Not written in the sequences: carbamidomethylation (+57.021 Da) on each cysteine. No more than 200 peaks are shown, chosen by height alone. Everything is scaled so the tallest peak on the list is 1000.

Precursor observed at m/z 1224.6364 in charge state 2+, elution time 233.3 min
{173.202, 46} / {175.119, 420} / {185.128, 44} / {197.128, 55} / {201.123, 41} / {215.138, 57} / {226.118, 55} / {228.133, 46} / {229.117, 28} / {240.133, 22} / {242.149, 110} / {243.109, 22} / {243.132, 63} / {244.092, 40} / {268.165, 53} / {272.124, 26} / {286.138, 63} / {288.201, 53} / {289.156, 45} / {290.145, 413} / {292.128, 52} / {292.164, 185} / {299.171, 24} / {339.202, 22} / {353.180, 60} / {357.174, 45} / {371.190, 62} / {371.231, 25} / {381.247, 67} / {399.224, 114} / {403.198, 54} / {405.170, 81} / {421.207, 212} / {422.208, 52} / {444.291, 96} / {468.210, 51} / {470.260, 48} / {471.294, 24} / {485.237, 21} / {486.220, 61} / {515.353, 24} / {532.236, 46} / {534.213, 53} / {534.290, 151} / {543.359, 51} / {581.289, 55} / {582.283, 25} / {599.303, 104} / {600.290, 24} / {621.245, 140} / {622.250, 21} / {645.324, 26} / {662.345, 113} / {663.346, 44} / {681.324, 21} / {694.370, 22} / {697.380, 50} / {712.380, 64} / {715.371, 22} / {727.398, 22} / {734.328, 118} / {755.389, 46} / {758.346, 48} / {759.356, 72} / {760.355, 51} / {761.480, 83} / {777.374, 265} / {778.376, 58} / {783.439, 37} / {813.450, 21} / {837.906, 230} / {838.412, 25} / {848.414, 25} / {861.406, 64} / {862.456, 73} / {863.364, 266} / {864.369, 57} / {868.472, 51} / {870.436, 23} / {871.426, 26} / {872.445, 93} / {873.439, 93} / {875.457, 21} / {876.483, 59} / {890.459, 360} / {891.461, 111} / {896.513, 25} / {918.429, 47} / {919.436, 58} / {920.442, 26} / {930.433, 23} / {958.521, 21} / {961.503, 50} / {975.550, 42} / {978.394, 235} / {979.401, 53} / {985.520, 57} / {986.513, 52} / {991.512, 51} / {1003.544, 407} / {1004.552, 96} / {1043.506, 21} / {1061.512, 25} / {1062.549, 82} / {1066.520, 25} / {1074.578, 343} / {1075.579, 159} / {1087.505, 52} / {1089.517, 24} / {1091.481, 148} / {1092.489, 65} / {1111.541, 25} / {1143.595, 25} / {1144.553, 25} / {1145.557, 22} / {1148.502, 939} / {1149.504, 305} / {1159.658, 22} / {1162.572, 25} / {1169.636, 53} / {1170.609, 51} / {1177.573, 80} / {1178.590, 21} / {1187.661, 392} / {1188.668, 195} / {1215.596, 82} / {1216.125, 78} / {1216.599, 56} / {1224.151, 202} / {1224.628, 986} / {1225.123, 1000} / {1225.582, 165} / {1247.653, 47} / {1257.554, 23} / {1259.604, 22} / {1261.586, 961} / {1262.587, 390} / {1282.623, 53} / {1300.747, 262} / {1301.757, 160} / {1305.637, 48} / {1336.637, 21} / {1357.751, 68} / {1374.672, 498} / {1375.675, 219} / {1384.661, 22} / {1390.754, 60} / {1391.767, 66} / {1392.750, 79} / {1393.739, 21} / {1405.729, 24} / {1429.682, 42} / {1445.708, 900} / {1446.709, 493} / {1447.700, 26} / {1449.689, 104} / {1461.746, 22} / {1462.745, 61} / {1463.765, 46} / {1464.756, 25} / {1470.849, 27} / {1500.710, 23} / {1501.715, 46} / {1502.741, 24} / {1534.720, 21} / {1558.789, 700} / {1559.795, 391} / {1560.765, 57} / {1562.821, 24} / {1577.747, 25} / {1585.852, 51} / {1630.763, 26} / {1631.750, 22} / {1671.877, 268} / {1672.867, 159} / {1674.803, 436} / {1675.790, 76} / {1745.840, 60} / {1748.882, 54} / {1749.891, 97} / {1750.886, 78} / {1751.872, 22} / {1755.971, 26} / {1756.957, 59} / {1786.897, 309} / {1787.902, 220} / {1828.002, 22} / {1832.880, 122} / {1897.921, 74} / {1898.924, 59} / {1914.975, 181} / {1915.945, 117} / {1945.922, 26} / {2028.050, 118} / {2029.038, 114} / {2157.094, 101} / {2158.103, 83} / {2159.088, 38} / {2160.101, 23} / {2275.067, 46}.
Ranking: {"YKELQDIIAILGLDELSEDDR": "fairly high, 90%"}
Modifications: none
Error: +6.2 ppm
Intensity explained: 71%
Bond coverage: 19 of 20
Neutral mass: 2447.258 Da
Fragment annotation:
* 175.119 = y1
* 185.128 = internal-IA
* 201.123 = internal-LS
* 215.138 = internal-EL-CO
* 229.117 = internal-DI
* 242.149 = internal-LQ
* 243.132 = internal-EL
* 244.092 = internal-QD
* 286.138 = internal-GLD
* 290.145 = y2
* 292.164 = b2
* 353.180 = internal-ELQ-H2O
* 357.174 = internal-LQD
* 371.190 = internal-ELQ
* 371.231 = internal-KEL
* 399.224 = internal-LGLD
* 403.198 = b3-H2O
* 405.170 = y3
* 421.207 = b3
* 422.208 = b3 13C
* 470.260 = internal-LQDI
* 486.220 = internal-ELQD
* 534.213 = y4
* 534.290 = b4
* 621.245 = y5
* 622.250 = y5 13C
* 645.324 = b5-NH3
* 662.345 = b5
* 663.346 = b5 13C
* 734.328 = y6
* 777.374 = b6
* 778.376 = b6 13C
* 863.364 = y7
* 864.369 = y7 13C
* 872.445 = b7-H2O
* 890.459 = b7
* 891.461 = b7 13C
* 975.550 = a8
* 978.394 = y8
* 979.401 = y8 13C
* 1003.544 = b8
* 1004.552 = b8 13C
* 1074.578 = b9
* 1075.579 = b9 13C
* 1091.481 = y9
* 1092.489 = y9 13C
* 1148.502 = y10
* 1149.504 = y10 13C
* 1187.661 = b10
* 1188.668 = b10 13C
* 1224.628 = precursor(2+)
* 1225.123 = precursor(2+) 13C
* 1261.586 = y11
* 1262.587 = y11 13C
* 1300.747 = b11
* 1301.757 = b11 13C
* 1374.672 = y12
* 1375.675 = y12 13C
* 1445.708 = y13
* 1446.709 = y13 13C
* 1447.700 = y13 13C2
* 1470.849 = b13
* 1558.789 = y14
* 1559.795 = y14 13C
* 1671.877 = y15
* 1672.867 = y15 13C
* 1786.897 = y16
* 1787.902 = y16 13C
* 1828.002 = b16
* 1897.921 = y17-NH3
* 1898.924 = y17-NH3 13C
* 2028.050 = y18
* 2029.038 = y18 13C
* 2157.094 = y19
* 2158.103 = y19 13C
* 2159.088 = y19 13C2
* 2160.101 = y19 13C3

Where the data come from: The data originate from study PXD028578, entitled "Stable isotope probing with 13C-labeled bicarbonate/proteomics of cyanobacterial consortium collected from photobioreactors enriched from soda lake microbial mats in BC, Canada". Recorded for this sample: organism: cyanobacterial consortium (Candidatus Phormidium alkaliphilum with heterotrophic bacteria); material: cell pellet; treatment: 13C-bicarbonate (2% 13C); setting: stirred photobioreactor, 16:8 h light:dark. Digestion: trypsin. Mass spectrometer Q Exactive, fragmentation HCD.